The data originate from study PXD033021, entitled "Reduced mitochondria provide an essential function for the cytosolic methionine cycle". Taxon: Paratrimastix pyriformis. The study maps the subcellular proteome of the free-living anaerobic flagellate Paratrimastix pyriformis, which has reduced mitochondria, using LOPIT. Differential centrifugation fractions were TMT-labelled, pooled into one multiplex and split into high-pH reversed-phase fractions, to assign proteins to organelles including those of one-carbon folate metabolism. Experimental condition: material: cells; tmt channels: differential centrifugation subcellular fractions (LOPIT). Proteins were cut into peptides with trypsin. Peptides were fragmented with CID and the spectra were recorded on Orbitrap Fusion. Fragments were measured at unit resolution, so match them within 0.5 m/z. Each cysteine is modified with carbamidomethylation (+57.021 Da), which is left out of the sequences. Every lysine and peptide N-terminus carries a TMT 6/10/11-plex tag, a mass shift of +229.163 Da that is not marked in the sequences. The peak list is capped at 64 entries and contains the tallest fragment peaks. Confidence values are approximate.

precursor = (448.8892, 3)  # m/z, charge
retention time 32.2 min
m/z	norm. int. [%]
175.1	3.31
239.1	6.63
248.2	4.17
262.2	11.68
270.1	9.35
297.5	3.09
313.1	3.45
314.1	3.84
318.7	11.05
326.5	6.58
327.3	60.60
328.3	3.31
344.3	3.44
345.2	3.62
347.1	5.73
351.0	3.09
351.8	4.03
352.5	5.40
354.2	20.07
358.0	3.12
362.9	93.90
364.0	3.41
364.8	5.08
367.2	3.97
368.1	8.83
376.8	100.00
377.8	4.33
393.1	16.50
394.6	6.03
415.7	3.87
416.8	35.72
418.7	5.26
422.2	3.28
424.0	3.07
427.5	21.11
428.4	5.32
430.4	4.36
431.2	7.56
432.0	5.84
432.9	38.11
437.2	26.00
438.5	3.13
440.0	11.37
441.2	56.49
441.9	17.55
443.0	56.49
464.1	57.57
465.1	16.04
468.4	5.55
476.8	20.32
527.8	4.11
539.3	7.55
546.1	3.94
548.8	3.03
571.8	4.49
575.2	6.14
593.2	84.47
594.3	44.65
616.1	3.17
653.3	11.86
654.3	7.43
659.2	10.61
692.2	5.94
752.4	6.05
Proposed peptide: HGDNVEAMSR 0.99
Modified residues: only the fixed ones
Mass error: +0.2 ppm
Intensity explained: 52%
Backbone bonds with an ion: 8 of 9
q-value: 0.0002
Protein match: Nucleolar protein 16 (PAPYR_10431, A0ABQ8U613)
Location: 207-216
Protein's organism: Paratrimastix pyriformis
Fragment matches:
175.1  y1
262.2  y2
393.1  y3
464.1  y4
593.2  y5
692.2  y6
367.2  b1
539.3  b3
270.1  b3²⁺
653.3  b4
327.3  b4²⁺
752.4  b5
376.8  b5²⁺
441.2  b6²⁺
476.8  b7²⁺
443.0  p-H2O³⁺
465.1  y4+i